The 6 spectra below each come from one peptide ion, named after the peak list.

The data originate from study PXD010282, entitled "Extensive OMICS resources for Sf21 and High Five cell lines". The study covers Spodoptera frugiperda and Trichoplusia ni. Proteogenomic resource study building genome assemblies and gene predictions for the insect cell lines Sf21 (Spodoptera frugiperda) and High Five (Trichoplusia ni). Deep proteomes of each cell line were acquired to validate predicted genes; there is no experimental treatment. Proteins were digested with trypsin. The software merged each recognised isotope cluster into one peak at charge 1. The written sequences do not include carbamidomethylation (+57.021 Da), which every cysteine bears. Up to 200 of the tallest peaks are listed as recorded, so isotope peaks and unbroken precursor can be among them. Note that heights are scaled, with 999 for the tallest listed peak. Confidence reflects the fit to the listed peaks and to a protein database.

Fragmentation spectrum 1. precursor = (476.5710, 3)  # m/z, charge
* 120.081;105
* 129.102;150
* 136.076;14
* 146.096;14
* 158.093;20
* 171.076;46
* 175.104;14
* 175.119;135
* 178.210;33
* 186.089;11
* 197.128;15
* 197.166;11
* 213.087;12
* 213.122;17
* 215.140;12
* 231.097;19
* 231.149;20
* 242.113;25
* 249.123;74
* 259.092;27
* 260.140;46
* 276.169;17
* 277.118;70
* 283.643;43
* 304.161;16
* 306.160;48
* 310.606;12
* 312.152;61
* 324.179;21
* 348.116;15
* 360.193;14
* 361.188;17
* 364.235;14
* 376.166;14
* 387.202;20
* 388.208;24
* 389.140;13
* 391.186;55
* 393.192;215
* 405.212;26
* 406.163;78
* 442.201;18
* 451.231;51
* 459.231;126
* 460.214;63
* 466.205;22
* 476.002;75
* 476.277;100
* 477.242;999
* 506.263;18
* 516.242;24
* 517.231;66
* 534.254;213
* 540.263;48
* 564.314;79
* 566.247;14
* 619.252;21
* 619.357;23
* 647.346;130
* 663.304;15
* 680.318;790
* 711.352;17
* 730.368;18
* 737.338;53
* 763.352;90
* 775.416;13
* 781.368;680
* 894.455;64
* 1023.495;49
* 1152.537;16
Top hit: KFEEITGT(-18.01)FSMR (confidence 0.90)
Ions assigned: 120.081 -> immonium F, 158.093 -> y1-NH3, 175.119 -> y1, 197.128 -> int IT-H2O, 215.140 -> int IT, 231.097 -> int EE-CO, 242.113 -> int TGT(-18.01), 249.123 -> int FE-CO, 259.092 -> int EE, 276.169 -> b2, 277.118 -> int FE, 306.160 -> y2, 312.152 -> y5++, 324.179 -> b5++, 376.166 -> y3-NH3, 387.202 -> b3-H2O, 391.186 -> y7++, 393.192 -> y3, 405.212 -> b3, 406.163 -> int FEE, 506.263 -> a4, 516.242 -> b4-H2O, 517.231 -> b4-NH3, 534.254 -> b4, 540.263 -> y4, 647.346 -> b5, 663.304 -> y6-NH3, 680.318 -> y6, 730.368 -> b6-H2O, 763.352 -> y7-H2O, 781.368 -> y7, 894.455 -> y8, 1023.495 -> y9, 1152.537 -> y10

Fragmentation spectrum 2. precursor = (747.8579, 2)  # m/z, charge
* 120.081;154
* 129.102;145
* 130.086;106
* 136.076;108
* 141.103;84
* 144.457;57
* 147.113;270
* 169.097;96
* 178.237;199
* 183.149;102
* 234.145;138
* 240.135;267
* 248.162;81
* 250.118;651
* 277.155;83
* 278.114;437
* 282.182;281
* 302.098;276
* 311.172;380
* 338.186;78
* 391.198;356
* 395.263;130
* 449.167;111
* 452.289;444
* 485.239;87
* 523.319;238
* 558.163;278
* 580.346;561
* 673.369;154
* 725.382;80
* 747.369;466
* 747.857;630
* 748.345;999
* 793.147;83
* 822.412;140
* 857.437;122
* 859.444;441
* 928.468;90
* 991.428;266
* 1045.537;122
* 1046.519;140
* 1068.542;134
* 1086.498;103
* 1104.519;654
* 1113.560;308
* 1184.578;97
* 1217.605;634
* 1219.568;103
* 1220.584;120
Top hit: NYLLEDYVSQTK + a sodium ion in place of a proton (+21.982 Da) (site open) (confidence 0.90)
Ions assigned: 129.102 -> y1-H2O, 130.086 -> y1-NH3, 136.076 -> immonium Y, 147.113 -> y1, 248.162 -> y2, 250.118 -> a2, 278.114 -> b2, 391.198 -> b3, 725.382 -> y6, 747.857 -> parent++, 991.428 -> y8, 1086.498 -> y9-H2O, 1104.519 -> y9, 1217.605 -> y10

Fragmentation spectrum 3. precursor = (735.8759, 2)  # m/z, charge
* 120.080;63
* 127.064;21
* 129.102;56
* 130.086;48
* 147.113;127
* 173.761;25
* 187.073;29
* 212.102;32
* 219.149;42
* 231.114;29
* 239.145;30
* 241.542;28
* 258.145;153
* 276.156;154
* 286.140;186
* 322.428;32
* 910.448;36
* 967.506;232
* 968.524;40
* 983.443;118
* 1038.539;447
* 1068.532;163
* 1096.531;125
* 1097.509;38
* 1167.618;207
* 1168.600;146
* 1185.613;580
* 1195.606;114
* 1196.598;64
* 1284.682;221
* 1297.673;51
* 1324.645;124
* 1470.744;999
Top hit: ADVFATEAVGIVEK, carrying a sodium ion in place of a proton (+21.982 Da) at an undetermined site (confidence 0.90)
Ions assigned: 120.080 -> immonium F, 129.102 -> y1-H2O, 130.086 -> y1-NH3, 147.113 -> y1, 187.073 -> b2, 258.145 -> a3, 276.156 -> y2, 286.140 -> b3, 967.506 -> y9, 983.443 -> b10, 1038.539 -> y10, 1068.532 -> a11, 1096.531 -> b11, 1168.600 -> y11-NH3, 1185.613 -> y11, 1195.606 -> b12, 1284.682 -> y12, 1324.645 -> b13, 1470.744 -> parent

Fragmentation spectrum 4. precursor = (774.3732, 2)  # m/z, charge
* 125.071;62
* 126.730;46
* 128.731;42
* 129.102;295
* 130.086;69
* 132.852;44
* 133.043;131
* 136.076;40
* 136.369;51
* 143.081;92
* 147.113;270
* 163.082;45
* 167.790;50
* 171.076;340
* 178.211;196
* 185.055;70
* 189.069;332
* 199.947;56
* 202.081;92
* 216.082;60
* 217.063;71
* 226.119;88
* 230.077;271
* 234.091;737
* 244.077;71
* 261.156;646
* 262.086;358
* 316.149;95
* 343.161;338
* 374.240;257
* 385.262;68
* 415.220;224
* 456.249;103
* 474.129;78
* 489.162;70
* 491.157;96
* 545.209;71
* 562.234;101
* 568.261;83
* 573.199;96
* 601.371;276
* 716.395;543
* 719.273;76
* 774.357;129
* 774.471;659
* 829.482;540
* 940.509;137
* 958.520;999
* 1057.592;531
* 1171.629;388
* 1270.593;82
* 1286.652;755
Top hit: CTN(+0.98)NVEIDNLLNK (confidence 0.85); CTNN(+0.98)VEIDNLLNK (confidence 0.10)
These differ only in where the modification sits.
Ions assigned under the best match: 129.102 -> y1-H2O, 130.086 -> y1-NH3, 133.043 -> a1, 147.113 -> y1, 202.081 -> int N(+0.98)N-CO, 230.077 -> int N(+0.98)N, 234.091 -> a2, 244.077 -> b2-H2O, 261.156 -> y2, 262.086 -> b2, 343.161 -> int NVE, 374.240 -> y3, 456.249 -> int NVEI, 474.129 -> b4-NH3, 491.157 -> b4, 573.199 -> b5-NH3, 601.371 -> y5, 716.395 -> y6, 719.273 -> b6, 829.482 -> y7, 940.509 -> y8-H2O, 958.520 -> y8, 1057.592 -> y9, 1171.629 -> y10, 1286.652 -> y11

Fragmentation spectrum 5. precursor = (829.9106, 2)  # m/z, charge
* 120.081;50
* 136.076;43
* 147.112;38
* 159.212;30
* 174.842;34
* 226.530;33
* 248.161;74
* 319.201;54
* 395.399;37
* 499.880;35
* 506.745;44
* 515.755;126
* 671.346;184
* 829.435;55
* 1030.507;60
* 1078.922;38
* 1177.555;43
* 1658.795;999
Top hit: RQAVTN(+0.98)SGNTFYATK (confidence 0.85); RQ(+0.98)AVTNSGNTFYATK (confidence 0.05)
These differ only in where the modification sits.
Ions assigned under the best match: 120.081 -> immonium F, 136.076 -> immonium Y, 147.112 -> y1, 248.161 -> y2, 319.201 -> y3, 506.745 -> b10-H2O++, 515.755 -> b10++, 671.346 -> b6, 1030.507 -> b10, 1177.555 -> b11

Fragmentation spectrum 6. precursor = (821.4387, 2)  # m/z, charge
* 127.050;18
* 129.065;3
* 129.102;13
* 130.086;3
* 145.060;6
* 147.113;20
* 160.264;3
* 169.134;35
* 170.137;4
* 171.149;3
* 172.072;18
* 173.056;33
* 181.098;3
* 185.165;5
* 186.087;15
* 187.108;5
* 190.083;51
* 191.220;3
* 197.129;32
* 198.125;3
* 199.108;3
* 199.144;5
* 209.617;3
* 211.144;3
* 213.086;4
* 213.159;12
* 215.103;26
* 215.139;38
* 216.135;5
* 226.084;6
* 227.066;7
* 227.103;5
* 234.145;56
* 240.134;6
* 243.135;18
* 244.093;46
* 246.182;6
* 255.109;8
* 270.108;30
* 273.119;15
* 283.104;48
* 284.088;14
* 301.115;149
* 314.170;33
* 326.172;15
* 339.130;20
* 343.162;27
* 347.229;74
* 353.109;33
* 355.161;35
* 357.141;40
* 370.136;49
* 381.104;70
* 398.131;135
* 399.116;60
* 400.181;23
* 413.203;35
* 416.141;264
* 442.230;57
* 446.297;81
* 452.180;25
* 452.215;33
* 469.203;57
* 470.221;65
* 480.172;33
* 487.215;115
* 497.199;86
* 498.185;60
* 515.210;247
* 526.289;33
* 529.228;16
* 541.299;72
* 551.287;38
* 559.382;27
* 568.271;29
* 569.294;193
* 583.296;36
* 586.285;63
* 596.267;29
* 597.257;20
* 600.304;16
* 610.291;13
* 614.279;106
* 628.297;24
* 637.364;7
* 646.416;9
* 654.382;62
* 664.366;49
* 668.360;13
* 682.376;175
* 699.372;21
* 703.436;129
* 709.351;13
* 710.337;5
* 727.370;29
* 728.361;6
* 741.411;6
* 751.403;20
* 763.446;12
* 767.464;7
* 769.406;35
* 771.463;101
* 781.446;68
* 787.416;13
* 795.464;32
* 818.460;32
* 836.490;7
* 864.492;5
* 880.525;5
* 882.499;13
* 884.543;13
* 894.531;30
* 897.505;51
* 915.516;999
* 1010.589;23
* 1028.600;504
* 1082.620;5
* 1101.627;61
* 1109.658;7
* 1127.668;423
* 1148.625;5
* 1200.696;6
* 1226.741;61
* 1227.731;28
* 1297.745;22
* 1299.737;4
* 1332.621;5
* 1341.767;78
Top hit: N(+0.98)GQDVVLPDGSLVLSK (confidence 0.90); NGQ(+0.98)DVVLPDGSLVLSK (confidence 0.05)
These differ only in where the modification sits.
Ions assigned under the best match: 129.102 -> y1-H2O, 130.086 -> y1-NH3, 145.060 -> a2, 147.113 -> y1, 171.149 -> int VV-CO, 173.056 -> b2, 185.165 -> int VL-CO, 186.087 -> int GQ, 187.108 -> int DV-CO, 199.144 -> int VV, 211.144 -> int LP, 213.086 -> int PD, 213.159 -> int VL, 215.103 -> int DV, 216.135 -> y2-H2O, 234.145 -> y2, 244.093 -> int QD, 270.108 -> int PDG, 273.119 -> a3, 283.104 -> b3-H2O, 284.088 -> b3-NH3, 301.115 -> b3, 314.170 -> int DVV, 326.172 -> int LPD, 343.162 -> int QDV, 347.229 -> y3, 357.141 -> int PDGS, 398.131 -> b4-H2O, 399.116 -> b4-NH3, 400.181 -> int GQDV, 416.141 -> b4, 442.230 -> int QDVV, 446.297 -> y4, 487.215 -> a5, 497.199 -> b5-H2O, 498.185 -> b5-NH3, 515.210 -> b5, 559.382 -> y5, 569.294 -> int PDGSLV, 586.285 -> a6, 596.267 -> b6-H2O, 597.257 -> b6-NH3, 614.279 -> b6, 646.416 -> y6, 699.372 -> a7, 703.436 -> y7, 709.351 -> b7-H2O, 710.337 -> b7-NH3, 727.370 -> b7, 818.460 -> y8, 897.505 -> y9-H2O, 915.516 -> y9, 1010.589 -> y10-H2O, 1028.600 -> y10, 1109.658 -> y11-H2O, 1127.668 -> y11, 1226.741 -> y12, 1341.767 -> y13